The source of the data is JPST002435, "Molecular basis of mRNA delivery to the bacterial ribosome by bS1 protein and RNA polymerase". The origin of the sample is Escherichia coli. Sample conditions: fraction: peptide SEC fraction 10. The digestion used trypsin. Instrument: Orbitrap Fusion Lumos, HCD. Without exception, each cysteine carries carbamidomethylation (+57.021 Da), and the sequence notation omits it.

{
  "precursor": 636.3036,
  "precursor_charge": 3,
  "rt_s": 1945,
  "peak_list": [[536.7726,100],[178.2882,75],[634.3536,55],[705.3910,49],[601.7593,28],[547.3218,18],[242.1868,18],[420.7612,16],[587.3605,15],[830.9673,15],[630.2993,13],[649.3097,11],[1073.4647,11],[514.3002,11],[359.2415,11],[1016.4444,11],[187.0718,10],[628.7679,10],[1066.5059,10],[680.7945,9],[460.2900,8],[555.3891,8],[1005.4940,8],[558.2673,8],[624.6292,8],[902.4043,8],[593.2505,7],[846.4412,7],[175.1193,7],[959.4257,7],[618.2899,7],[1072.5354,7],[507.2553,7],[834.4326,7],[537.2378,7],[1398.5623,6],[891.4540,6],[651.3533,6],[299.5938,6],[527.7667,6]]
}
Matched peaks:
- 175.1193: y1 +R
- 359.2415: y3 +AI
- 460.2900: y4 +T
- 547.3218: y5 +S
- 634.3536: y6 +S
- 705.3910: y7 +A
- 834.4326: y8 +E
- 891.4540: y9 +G
- 1005.4940: y11 +GG
- 558.2673: b5
- 902.4043: b8 +NTE
- 959.4257: b9 +G
- 1016.4444: b10 +G
- 1073.4647: b11 +G
- 537.2378: b11^2
- 601.7593: b12^2 +E
- 680.7945: b14^2 +AS
- 593.2505: b12-NH3^2
- 628.7679: b13-NH3^2
- 630.2993: precursor-H2O^3
- 187.0718: int. EG
Suggested sequence: FSSHVNTEGGGEASSTAIR, probability 0.99
Formula: C78H123N25O31
Theoretical neutral mass: 1905.8817 Da
Mass error: +3.8 ppm
Bonds covered: 11 of 18
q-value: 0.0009
Source protein: RNA polymerase sigma-54 factor (rpoN, P24255)
Protein's organism: Escherichia coli
Neutral mass: 1905.889 Da
Peptide ends: one end was not made by the enzyme
Order taken from the database: F1-V5, N6-E8, A17-I18